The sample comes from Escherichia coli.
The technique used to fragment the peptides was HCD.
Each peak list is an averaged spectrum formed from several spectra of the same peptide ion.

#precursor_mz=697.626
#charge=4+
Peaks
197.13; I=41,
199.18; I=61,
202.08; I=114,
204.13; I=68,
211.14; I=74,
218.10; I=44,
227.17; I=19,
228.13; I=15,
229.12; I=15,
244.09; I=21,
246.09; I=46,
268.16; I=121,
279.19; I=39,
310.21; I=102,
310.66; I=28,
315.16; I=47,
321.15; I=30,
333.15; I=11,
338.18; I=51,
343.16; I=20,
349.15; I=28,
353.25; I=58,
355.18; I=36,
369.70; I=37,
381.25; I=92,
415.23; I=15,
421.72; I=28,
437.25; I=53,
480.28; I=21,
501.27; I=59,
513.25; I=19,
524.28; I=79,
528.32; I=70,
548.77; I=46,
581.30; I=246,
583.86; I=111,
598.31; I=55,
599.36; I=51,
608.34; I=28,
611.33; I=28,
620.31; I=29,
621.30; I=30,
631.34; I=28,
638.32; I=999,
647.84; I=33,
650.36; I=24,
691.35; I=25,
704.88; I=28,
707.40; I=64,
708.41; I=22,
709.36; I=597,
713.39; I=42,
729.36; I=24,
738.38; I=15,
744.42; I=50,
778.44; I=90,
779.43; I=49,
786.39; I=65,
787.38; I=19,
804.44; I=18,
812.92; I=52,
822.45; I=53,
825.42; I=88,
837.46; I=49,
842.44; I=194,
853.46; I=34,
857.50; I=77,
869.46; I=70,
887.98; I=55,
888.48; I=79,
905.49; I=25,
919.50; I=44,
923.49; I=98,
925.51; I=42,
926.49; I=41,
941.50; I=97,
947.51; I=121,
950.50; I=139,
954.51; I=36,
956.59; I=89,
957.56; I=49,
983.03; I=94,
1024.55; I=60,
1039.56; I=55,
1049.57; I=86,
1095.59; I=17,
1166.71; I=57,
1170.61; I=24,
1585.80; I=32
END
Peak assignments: y2 +YR 338.18 | y3 +V 437.25 | y4 +S 524.28 | y5 +G 581.30 | y6 +G 638.32 | y7 +A 709.36 | y7(2+) 355.18 | y8 +I 822.45 | y10 +GA 950.50 | y11 +V 1049.57 | y13(2+) +HL 650.36 | y17(2+) 837.46 | y18(2+) +T 887.98 | y19(2+) +A 923.49 | b3 +APV 268.16 | b4 +I 381.25 | b5 +F 528.32 | b6 +A 599.36 | b18(2+) 919.50 | y2-NH3 321.15 | y6-H2O 620.31 | y6-NH3 621.30 | y6-H2O(2+) 310.66 | y7-H2O 691.35 | y8-H2O 804.44 | b8-H2O 825.42 | b23-NH3(2+) 1095.59 | a4 353.25 | internal PV 197.13 | internal GGS 202.08 | internal VGA 228.13 | internal EV 229.12 | internal PVI 310.21 | y18(2+) 13C 888.48
Best match: APVIFAN[+0.9840]EVATGLFGHLVGAIAGGSVYR
Confidence in the match: confident
Protein match: Metalloprotease PmbA (pmbA, P0AFK0); Protein positions: 244-271; Species: Escherichia coli